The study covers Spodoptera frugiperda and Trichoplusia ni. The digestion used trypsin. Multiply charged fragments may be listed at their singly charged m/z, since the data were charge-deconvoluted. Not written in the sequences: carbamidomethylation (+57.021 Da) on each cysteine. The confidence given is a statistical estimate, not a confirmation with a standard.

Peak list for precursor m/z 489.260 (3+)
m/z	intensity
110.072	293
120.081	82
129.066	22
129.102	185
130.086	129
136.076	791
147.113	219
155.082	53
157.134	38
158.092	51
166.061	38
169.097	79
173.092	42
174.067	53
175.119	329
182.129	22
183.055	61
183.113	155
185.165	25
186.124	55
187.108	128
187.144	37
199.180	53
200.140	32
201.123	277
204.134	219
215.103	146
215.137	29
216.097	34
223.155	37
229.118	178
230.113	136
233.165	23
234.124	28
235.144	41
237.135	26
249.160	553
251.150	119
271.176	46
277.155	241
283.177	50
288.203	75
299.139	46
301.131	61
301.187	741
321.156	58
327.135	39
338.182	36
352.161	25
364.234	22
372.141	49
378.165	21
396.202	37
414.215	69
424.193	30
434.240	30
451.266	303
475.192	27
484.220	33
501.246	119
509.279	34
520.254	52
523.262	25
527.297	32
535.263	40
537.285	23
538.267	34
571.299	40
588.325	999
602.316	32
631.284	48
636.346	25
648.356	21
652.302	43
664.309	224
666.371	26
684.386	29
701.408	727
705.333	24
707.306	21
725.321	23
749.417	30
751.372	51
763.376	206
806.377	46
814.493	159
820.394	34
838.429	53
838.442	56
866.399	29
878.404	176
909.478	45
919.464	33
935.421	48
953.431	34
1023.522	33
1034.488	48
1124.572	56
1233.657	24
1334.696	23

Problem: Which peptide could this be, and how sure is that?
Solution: LDLTNAHVDSVPGK (very strong)

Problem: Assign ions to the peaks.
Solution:
m/z 110.072: Imm-H
m/z 129.102: y1-H2O
m/z 130.086: y1-NH3
m/z 147.113: y1
m/z 186.124: y2-H2O
m/z 187.108: y2-NH3
m/z 201.123: a2
m/z 204.134: y2
m/z 229.118: b2
m/z 235.144: y5-H2O 2+
m/z 283.177: y3-H2O
m/z 301.187: y3
m/z 352.161: HVD internal
m/z 424.193: TNAH internal
m/z 602.316: y6
m/z 838.442: y8
m/z 909.478: y9
m/z 1023.522: y10
m/z 1124.572: y11

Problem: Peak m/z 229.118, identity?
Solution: m/z 229.118 = b2; the first 2 residues (LD), charge 1+.

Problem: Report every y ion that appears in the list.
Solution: y1, y2, y3, y6, y8, y9, y10 and y11.

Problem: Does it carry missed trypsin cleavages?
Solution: There are none.

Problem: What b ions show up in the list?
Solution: b2.